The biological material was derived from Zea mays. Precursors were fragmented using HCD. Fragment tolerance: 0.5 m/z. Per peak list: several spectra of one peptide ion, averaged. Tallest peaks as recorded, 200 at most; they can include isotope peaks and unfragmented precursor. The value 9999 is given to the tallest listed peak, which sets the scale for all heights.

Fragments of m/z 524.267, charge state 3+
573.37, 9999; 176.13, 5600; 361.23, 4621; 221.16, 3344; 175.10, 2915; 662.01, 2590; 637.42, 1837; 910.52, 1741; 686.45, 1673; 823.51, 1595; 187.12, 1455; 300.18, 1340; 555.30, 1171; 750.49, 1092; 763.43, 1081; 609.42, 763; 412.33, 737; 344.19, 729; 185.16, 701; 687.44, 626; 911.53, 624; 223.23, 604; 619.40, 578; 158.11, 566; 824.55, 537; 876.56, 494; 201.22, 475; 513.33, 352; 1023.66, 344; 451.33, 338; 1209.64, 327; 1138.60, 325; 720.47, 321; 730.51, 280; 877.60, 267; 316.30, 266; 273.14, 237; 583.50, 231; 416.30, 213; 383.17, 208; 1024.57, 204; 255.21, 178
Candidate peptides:
1. FTLADLSHLPN[Deamidated]ADR: firm
Theoretical neutral mass: 1569.7787 Da
Explained intensity: 64%
Bond coverage: 10 of 13
Residues whose order the peaks leave open: F1-T2, P10-N11, A12-D13
Fragment assignments: y1-NH3+ 158.11, y1+ 175.10, a2+ 221.16, y2-NH3+ 273.14, y3+ 361.23, y7++ 412.33, y5-H2O+ 555.30, y5+ 573.37, y12++ 662.01, y6+ 686.45, y6+ isotope 687.44, b7-H2O+ 730.51, y7+ 823.51, y7+ isotope 824.55, y8+ 910.52, y8+ isotope 911.53, y9+ 1023.66, y9+ isotope 1024.57, y10+ 1138.60, y11+ 1209.64